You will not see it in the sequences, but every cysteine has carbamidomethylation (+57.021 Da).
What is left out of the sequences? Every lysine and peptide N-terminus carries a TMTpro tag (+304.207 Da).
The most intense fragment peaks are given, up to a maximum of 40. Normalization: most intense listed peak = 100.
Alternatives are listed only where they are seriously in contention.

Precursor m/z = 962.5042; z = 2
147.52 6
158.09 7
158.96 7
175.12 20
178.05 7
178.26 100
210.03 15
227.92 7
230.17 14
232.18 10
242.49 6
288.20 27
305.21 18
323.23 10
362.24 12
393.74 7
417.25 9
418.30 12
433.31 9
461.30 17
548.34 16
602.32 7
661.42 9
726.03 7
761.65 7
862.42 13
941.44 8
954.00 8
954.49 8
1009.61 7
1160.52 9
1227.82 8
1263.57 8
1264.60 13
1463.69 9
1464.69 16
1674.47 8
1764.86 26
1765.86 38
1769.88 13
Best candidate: GVSLSNAEGTASEEIR 0.99
Molecular formula: C73[13C]7H135N21[15N]2O31 | Calculated monoisotopic mass: 1922.9870 Da | Error: +3.6 ppm | Explained intensity: 34% | Bonds covered: 8 of 15 | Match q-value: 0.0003 | Protein: Dystonin (Dst, Q91ZU6) | Position in protein: 2682-2697 | Order taken from the database: S5-E8, G9-E13
Identified fragments: {"y1-NH3": 158.09, "y1": 175.12, "y2": 288.20, "intact tag": 305.21, "b1": 362.24, "y3": 417.25, "a2": 433.31, "b2": 461.30, "b3": 548.34, "b4": 661.42, "y8": 862.42, "y12": 1263.57, "y14": 1463.69, "y14 isotope": 1464.69}

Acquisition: The biological source of the sample is Mus musculus. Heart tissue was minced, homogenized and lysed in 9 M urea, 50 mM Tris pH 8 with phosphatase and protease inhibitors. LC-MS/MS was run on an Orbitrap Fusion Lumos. Conditions of this sample: material: heart. Digested with trypsin. Fragmentation by HCD; spectra measured on Orbitrap Fusion Lumos.